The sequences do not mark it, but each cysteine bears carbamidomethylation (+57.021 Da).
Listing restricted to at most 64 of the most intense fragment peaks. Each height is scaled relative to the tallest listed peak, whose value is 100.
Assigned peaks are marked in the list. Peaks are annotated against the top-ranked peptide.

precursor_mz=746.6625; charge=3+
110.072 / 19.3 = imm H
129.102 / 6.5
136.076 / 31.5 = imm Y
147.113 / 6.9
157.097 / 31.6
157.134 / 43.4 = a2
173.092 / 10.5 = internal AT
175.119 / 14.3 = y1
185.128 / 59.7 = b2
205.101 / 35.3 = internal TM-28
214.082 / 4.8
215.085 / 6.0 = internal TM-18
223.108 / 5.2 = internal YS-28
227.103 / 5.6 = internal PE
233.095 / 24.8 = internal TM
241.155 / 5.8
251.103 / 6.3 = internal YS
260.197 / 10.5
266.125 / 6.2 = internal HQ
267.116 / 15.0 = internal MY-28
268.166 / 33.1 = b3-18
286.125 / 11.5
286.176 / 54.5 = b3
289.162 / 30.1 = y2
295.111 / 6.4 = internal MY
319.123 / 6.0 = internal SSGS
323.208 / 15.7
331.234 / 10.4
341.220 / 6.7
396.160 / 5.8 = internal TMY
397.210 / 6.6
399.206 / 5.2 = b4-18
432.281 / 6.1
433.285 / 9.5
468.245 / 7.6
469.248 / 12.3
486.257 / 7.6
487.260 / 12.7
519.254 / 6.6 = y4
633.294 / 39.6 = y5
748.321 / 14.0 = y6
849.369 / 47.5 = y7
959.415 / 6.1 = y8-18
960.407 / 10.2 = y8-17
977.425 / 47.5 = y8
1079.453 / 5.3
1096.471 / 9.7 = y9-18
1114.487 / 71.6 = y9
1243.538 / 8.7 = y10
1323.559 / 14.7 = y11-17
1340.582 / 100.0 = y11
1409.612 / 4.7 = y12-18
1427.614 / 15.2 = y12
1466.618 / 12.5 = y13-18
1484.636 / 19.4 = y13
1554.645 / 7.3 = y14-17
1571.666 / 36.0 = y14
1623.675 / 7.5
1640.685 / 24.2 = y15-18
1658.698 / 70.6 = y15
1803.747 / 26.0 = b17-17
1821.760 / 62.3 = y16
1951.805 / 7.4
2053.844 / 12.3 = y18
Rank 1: LATMYSSGSPEHQTDNTENR (prob. 0.99)
Modified residues: none
Precursor error: +0.1 ppm
Matched intensity: 85%
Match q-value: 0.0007
Observed mass: 2236.966 Da

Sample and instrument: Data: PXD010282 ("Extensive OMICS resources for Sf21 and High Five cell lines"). Species listed for the study: Spodoptera frugiperda and Trichoplusia ni. Recorded for this sample: strain: Sf21; material: cells; extract: tryptic peptides, high pH reversed-phase prefractionated; method: MaxQuant Andromeda peak list, HCD FTMS. Proteolytic enzyme: trypsin. Charge deconvolution was applied to those fragments whose charge was readable.